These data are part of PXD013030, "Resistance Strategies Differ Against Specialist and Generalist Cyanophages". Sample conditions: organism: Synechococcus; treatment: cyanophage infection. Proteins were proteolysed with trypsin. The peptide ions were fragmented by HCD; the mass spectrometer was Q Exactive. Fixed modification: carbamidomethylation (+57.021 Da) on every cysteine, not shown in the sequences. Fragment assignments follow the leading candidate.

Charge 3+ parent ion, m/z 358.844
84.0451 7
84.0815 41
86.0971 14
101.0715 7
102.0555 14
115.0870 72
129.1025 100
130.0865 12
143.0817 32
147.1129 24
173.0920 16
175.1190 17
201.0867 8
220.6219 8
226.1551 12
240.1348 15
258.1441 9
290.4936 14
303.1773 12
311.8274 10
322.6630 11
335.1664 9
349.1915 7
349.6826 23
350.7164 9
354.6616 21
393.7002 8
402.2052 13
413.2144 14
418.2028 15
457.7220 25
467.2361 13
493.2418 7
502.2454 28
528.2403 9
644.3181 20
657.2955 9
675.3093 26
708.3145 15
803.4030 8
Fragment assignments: y1 at 147.1129, y3 at 413.2144, y4 at 528.2403, y5 at 675.3093, y6 at 803.4030, y6 2+ at 402.2052, y8 2+ at 502.2454, y8 3+ at 335.1664, b2 at 143.0817, y1-H2O at 129.1025, y1-NH3 at 130.0865, y2-H2O at 258.1441, y5-H2O at 657.2955, y7-H2O 2+ at 457.7220, y8-H2O 2+ at 493.2418, a2 at 115.0870, internal AE-CO at 173.0920, internal AE at 201.0867, imm(E-H2O) at 84.0451, imm(K-NH3) at 84.0815, imm(E) at 102.0555
Call: AAEKFDHEK (highly likely)
Mods: none
Monoisotopic mass: 1073.5142 Da
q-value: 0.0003
Precursor neutral mass: 1073.510 Da
Stretches of unproven order: H7-E8